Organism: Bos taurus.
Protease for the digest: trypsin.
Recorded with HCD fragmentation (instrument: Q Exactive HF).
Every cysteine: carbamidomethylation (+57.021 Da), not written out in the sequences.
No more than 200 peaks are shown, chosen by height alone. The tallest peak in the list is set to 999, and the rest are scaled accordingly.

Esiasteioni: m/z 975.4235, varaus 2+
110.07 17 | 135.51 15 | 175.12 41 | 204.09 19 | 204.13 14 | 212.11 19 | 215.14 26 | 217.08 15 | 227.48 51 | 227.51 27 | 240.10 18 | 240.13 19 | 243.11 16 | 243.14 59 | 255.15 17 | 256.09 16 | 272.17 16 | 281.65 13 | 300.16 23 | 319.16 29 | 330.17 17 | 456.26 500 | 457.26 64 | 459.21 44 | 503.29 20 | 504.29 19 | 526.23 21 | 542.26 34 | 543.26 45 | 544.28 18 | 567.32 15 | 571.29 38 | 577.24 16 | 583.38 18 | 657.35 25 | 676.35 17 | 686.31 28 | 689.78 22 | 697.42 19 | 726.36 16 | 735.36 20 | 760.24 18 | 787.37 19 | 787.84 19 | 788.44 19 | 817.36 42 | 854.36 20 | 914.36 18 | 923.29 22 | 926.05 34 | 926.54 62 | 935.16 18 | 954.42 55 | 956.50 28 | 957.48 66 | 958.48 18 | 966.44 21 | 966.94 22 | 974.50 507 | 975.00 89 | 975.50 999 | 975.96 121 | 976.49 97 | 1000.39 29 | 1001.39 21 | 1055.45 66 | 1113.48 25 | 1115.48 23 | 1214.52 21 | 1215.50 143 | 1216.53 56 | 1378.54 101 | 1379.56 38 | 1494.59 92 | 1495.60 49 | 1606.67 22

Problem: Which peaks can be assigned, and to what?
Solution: 110.07 -> imm(H); 175.12 -> y1; 215.14 -> a2; 217.08 -> TD internal; 243.14 -> b2; 255.15 -> y2-NH3; 272.17 -> y2; 330.17 -> TDL internal; 456.26 -> y4; 457.26 -> y4 13C; 459.21 -> b4; 571.29 -> y5; 686.31 -> y6; 689.78 -> y11^2; 735.36 -> b6; 817.36 -> y7; 854.36 -> y14^2; 954.42 -> y8; 966.44 -> precursor-H2O^2; 966.94 -> precursor-H2O^2 13C; 1055.45 -> y9; 1115.48 -> b9-H2O; 1215.50 -> y10; 1378.54 -> y11; 1379.56 -> b11; 1494.59 -> b12; 1495.60 -> b12 13C; 1606.67 -> y13

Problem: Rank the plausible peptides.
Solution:
  LETDLYCTHMDDPSPR, firm, 99%

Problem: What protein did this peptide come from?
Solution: Carbonic anhydrase (CA12, F1MPL2), residues 253 to 268.